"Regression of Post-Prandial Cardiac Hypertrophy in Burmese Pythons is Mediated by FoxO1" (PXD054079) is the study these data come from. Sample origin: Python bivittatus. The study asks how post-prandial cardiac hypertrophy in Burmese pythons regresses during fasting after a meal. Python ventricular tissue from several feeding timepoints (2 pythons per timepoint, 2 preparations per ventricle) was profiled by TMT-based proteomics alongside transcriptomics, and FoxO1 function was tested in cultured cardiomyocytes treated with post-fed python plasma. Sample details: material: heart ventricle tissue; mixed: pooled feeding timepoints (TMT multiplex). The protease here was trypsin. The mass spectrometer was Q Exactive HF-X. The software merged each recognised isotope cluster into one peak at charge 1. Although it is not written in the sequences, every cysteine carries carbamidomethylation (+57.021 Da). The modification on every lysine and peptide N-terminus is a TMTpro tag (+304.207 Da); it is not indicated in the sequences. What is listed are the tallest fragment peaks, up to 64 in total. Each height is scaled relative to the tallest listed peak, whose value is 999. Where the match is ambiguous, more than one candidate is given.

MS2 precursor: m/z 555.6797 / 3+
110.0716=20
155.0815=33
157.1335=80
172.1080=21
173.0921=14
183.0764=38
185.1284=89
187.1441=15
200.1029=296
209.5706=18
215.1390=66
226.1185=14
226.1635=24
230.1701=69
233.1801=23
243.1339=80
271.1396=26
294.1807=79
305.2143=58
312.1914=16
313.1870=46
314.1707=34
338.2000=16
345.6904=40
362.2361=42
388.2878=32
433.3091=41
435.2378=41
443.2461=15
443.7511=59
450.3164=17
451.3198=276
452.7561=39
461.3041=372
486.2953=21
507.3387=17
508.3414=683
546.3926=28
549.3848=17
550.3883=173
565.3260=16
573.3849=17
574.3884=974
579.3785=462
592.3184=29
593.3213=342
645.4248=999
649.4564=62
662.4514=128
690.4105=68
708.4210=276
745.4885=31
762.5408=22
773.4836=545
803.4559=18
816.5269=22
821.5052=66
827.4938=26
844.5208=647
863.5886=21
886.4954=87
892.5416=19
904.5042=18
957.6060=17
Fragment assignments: y(1)+ at 451.3198, y(1)++ at 226.1635, y(2)+ at 508.3414, y(3)+ at 579.3785, y(4)+ at 708.4210, y(5)+ at 821.5052, y(6)+ at 892.5416, b(1)+ at 362.2361, b(2)+ at 461.3041, b(3)+ at 574.3884, b(4)+ at 645.4248, b(5)+ at 773.4836, b(6)+ at 844.5208, b(7)+ at 957.6060, y(4)-H2O+ at 690.4105, b(6)-NH3+ at 827.4938, a(2)+ at 433.3091, a(3)+ at 546.3926, a(5)+ at 745.4885, a(6)+ at 816.5269, IA-CO internal at 157.1335, AQ-CO internal at 172.1080, IA internal at 185.1284, AQ internal at 200.1029, LE-CO internal at 215.1390, LE internal at 243.1339, AQA internal at 271.1396, IAQ internal at 313.1870, ALE internal at 314.1707, whole tag at 305.2143
Proposed peptide: GVIAQALEAGK (confidence 0.99)
Modifications: only the fixed ones
Elemental formula: C62[13C]14H131N15[15N]4O21
Monoisotopic mass: 1664.0118 Da
Backbone bonds with an ion: 10 of 10
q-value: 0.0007
Protein: Obscurin-like (LOC103049927, A0A9F5IZZ2)
Species: Python bivittatus
Order not fixed by the main ion series: none